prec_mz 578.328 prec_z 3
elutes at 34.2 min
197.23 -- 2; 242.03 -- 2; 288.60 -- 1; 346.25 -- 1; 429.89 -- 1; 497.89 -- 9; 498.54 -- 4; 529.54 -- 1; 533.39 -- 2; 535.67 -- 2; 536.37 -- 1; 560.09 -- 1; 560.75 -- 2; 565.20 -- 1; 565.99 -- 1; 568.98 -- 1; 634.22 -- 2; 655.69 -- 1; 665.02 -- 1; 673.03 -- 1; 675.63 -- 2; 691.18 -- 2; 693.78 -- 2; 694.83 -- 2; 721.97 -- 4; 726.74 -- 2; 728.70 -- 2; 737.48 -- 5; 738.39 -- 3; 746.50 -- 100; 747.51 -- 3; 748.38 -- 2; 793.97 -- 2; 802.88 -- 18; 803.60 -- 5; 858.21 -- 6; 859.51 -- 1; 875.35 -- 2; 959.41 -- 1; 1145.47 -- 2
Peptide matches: {"KIPFFNKPLDADSLK": "99%"}
PTMs: none
Monoisotopic mass: 1731.9560 Da
Intensity explained: 67%
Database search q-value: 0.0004
Protein: PTS system IIC component (Gat family) (C8U37_110108, A0A2T5IK24)
Neutral mass: 1731.962 Da
Fragment ions: y13+++ (497.89); y14+++ (535.67); y13++ (746.50); y14++ (802.88); y8 (858.21); b7 (875.35)

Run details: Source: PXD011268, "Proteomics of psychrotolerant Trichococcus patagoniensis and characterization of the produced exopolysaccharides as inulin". Source species: Trichococcus patagoniensis. Experimental condition: strain: DSM 18806T; material: cells; treatment: growth at 30 °C; extract: French press lysate, in-gel tryptic digest; fraction: gel slice c. Digestion of the proteins employed trypsin. Acquired on LTQ Orbitrap with CID. Fragment tolerance: 0.5 m/z.